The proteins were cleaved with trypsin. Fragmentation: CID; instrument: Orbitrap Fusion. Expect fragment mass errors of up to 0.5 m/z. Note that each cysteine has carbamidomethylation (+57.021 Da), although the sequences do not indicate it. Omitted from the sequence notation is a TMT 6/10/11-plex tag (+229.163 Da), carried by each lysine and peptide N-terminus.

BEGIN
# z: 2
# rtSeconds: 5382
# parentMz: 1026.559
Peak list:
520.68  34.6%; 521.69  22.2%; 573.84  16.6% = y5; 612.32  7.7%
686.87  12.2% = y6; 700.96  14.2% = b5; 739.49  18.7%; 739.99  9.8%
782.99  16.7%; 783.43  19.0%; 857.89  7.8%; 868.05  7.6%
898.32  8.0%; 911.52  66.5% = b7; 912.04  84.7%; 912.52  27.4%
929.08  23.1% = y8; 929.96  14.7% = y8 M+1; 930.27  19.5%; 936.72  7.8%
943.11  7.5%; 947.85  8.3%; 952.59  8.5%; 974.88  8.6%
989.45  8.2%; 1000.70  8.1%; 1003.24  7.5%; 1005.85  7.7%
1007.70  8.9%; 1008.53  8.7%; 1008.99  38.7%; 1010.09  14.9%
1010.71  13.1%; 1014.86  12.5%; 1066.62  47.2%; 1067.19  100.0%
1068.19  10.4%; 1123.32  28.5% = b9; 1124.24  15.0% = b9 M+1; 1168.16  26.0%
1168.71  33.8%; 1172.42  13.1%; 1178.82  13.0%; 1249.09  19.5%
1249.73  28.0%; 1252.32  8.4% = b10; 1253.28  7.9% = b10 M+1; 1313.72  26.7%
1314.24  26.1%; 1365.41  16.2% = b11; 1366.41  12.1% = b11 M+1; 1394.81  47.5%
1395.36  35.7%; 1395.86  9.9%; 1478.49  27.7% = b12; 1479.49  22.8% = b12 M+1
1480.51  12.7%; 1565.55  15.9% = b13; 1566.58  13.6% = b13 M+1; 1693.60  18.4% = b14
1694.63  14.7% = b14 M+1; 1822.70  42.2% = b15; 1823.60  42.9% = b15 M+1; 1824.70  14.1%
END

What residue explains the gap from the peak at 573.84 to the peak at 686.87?
The gap comes to 113.03. The residue that fits is leucine or isoleucine (L/I), residue mass 113.08.

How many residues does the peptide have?
It has 17 residues.

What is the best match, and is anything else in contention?
1. GPTSEPLVIELISQEPN [high]

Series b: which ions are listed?
b5, b7, b9, b10, b11, b12, b13, b14 and b15.